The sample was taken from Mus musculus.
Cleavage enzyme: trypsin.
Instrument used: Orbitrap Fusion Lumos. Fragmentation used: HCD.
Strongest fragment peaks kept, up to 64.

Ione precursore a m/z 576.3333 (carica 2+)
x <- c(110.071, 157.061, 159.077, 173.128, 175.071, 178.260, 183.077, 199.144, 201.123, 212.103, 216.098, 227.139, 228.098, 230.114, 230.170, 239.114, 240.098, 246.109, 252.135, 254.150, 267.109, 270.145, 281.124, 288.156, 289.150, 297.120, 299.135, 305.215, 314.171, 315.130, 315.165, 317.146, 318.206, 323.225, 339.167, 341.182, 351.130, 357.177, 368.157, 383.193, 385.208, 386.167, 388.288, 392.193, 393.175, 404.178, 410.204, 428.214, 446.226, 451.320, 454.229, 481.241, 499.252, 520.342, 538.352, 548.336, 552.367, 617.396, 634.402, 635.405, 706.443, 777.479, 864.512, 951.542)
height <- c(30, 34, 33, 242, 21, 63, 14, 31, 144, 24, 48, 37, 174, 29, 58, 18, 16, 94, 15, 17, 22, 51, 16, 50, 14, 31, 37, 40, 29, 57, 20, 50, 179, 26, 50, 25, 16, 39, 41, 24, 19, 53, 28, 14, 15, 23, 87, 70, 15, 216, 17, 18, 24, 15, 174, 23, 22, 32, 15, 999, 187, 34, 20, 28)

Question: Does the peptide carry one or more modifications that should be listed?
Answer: The answer is yes: a TMTpro tag on K9.

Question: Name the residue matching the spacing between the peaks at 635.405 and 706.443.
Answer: For a gap of 71.038, the match is alanine (A), with residue mass 71.037.

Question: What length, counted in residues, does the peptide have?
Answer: Its length is 9 residues.

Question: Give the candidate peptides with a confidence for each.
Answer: SISSAAPSK(tmtpro)
Confidence: 99%
Also possible: -

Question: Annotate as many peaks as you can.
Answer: 635.405 [y3] | 173.128 [a2] | 451.320 [y1] | 706.443 [y4] | 538.352 [y2] | 228.098 [int. SSA-H2O] | 201.123 [b2] | 246.109 [int. SSA] | 428.214 [b5-H2O] | 270.145 [b3-H2O] | 317.146 [int. SSAA] | 288.156 [b3] | 305.215 [cleaved tag] | 357.177 [b4-H2O] | 157.061 [int. SS-H2O] | 777.479 [y5] | 159.077 [int. SA] | 617.396 [y3-H2O] | 230.114 [int. SAA] | 951.542 [y7] | 212.103 [int. SAA-H2O] | 499.252 [b6-H2O] | 175.071 [int. SS] | 864.512 [y6] | 446.226 [b5] | 520.342 [y2-H2O]

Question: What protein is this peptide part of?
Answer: Caveolae-associated protein 4 (Cavin4, A2AMM0), residues 257 to 265.

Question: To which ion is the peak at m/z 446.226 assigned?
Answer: m/z 446.226 is identified as b5, representing the first 5 residues (SISSA), charge 1+.

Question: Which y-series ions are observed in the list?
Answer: y1, y2, y3, y4, y5, y6 and y7.